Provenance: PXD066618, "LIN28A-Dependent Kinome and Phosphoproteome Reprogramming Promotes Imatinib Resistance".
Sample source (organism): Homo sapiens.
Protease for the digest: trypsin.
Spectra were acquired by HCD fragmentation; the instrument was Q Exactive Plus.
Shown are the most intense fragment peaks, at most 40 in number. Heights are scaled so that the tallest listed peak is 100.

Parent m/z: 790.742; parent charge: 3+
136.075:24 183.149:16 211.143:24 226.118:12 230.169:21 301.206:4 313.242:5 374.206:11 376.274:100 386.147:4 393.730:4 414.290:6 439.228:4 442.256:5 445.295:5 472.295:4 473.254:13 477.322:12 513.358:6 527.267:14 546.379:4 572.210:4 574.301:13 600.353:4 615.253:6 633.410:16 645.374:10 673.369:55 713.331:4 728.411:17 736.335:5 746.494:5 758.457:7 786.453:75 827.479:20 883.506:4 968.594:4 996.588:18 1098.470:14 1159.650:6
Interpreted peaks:
- immonium Y, 136.075
- internal IP-28, 183.149
- internal IP, 211.143
- internal PQ, 226.118
- tag ion, 230.169
- b1, 301.206
- internal PLY, 374.206
- y1, 376.274
- internal PQC[Carbamidomethyl], 386.147
- b3, 473.254
- y2, 527.267
- internal PQC[Carbamidomethyl]GE, 572.210
- b4, 574.301
- a5, 645.374
- b5, 673.369
- y4, 713.331
- a6, 758.457
- b6, 786.453
- b7, 883.506
- a8, 968.594
- b8, 996.588
- y7, 1098.470
- b9, 1159.650
Putative peptide: [TMT6plex]-AGDTVIPLYIPQC[Carbamidomethyl]GEC[Trioxidation]K[TMT6plex] (90%)
PTMs: a TMT 6/10/11-plex tag on the N-terminus, carbamidomethylation on C13, trioxidation on C16 and a TMT 6/10/11-plex tag on K17 | Formula: C97[13C]8H170N22[15N]2O33S2 | Bonds covered: 12 of 16 | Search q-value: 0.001 | Species: Homo sapiens | Measured neutral mass: 2369.204 Da